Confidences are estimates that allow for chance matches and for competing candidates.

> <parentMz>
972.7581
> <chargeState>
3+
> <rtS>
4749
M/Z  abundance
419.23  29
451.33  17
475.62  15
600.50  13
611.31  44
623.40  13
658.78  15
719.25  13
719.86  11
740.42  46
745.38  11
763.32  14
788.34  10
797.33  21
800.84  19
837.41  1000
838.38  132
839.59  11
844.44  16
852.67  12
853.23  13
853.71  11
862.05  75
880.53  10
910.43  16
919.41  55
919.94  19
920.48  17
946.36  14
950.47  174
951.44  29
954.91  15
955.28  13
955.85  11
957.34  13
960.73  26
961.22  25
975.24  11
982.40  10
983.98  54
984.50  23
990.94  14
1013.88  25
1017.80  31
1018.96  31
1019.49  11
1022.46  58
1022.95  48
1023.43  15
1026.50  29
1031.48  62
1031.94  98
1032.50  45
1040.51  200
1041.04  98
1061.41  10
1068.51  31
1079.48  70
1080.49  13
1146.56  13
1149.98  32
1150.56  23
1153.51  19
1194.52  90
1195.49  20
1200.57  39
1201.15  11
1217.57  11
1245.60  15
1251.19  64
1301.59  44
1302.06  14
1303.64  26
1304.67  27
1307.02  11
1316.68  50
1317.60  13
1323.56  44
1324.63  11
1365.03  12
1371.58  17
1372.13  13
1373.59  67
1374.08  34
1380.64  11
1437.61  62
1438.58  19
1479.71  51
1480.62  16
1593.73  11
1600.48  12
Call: VAGSTTTYVHNNAYNEDELPEC(cam)FER (secure, 99%)
Modified residues: carbamidomethylation on C22
Formula: C124H182N34O46S
Calculated monoisotopic mass: 2915.2668 Da
Cleavages seen: 15 of 24
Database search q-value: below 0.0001
Taxon: Prymnesium parvum
Neutral mass: 2915.252 Da
Order not fixed by the main ion series: V1-A2, G3-S4, H10-A13, P20-E21, C22-R25
Marked peaks: 611.31 y4; 837.41 y6; 419.23 y6++; 950.47 y7; 1079.48 y8; 1194.52 y9; 1323.56 y10; 1437.61 y11; 1018.96 y16++; 1068.51 y17++; 1149.98 y18++; 1200.57 y19++; 1251.19 y20++; 1301.59 y21++; 1373.59 y23++; 1316.68 b13; 1479.71 b14; 797.33 b15++; 919.41 b17++; 983.98 b18++; 1040.51 b19++; 1031.48 b19-H2O++; 838.38 y6 M+1; 951.44 y7 M+1; 1080.49 y8 M+1; 1195.49 y9 M+1; 1317.60 b13 M+1; 1324.63 y10 M+1; 1438.58 y11 M+1; 1480.62 b14 M+1

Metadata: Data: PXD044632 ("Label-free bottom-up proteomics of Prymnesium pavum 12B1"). Origin (species): Prymnesium parvum. Enzyme: trypsin. Fragmentation was carried out by CID, with Orbitrap Fusion as the instrument. The fragment scans are low resolution (about ±0.5 m/z).